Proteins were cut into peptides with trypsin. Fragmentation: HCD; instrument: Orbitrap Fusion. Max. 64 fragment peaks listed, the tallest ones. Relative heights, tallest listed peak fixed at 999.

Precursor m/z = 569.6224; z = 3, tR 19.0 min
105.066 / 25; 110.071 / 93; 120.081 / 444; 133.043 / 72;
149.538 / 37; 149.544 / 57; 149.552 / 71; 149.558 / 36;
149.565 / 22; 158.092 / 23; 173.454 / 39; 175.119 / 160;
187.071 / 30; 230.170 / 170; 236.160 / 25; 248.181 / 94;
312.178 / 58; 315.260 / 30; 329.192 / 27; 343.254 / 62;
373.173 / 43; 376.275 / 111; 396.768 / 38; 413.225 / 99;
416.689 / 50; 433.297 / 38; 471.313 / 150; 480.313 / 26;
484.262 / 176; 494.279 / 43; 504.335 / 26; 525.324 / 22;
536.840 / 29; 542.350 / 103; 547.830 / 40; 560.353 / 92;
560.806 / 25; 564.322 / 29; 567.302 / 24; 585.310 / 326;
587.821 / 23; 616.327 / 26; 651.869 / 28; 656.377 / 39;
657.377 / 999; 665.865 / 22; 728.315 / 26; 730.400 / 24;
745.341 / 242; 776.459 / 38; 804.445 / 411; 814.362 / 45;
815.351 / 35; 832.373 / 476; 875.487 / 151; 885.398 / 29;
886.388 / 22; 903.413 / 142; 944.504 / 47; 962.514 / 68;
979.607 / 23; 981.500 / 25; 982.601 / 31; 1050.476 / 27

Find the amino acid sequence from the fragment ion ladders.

Precursor neutral mass is 1705.845 Da (m/z 569.6224, charge state 3+).

y series, C-terminal end first, starting from the mass of water plus a proton (19.018):
y1 175.119: +156.101 = R
y2 312.178: +137.059 = H
y3 413.225: +101.047 = T
y4 484.262: +71.037 = A
y5 585.310: +101.048 = T
y6 745.341: +160.031 = C(+57.02)
y7 832.373: +87.032 = S
y8 903.413: +71.040 = A
y9 1050.476: +147.063 = F
What is left from the last y ion to MH+: 656.38 = an unassigned stretch

b ladder from the N-terminus, baseline proton = 1.007:
b1 343.254: +342.247 = L/I with the terminal +229.16
b2 471.313: +128.059 = Q
b3 542.350: +71.037 = A
b4 657.377: +115.027 = D
b5 804.445: +147.068 = F
b6 875.487: +71.042 = A
b7 962.514: +87.027 = S

The matched peptide is (tmt)-LQADFASC(cam)TATHR, calculated mass 1705.841 Da. The mass differences alone cannot distinguish L from I.

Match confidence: confident
Fragment assignments:
- 175.119: y1
- 312.178: y2
- 413.225: y3
- 484.262: y4
- 585.310: y5
- 745.341: y6
- 373.173: y6++
- 832.373: y7
- 416.689: y7++
- 903.413: y8
- 1050.476: y9
- 343.254: b1
- 471.313: b2
- 542.350: b3
- 657.377: b4
- 804.445: b5
- 875.487: b6
- 962.514: b7
- 158.092: y1-NH3
- 567.302: y5-H2O
- 728.315: y6-NH3
- 814.362: y7-H2O
- 815.351: y7-NH3
- 885.398: y8-H2O
- 886.388: y8-NH3
- 525.324: b3-NH3
- 944.504: b7-H2O
- 315.260: a1
- 187.071: internal AD
- 110.071: imm H
- 120.081: imm F
- 133.043: imm C(cam)
- 230.170: intact tag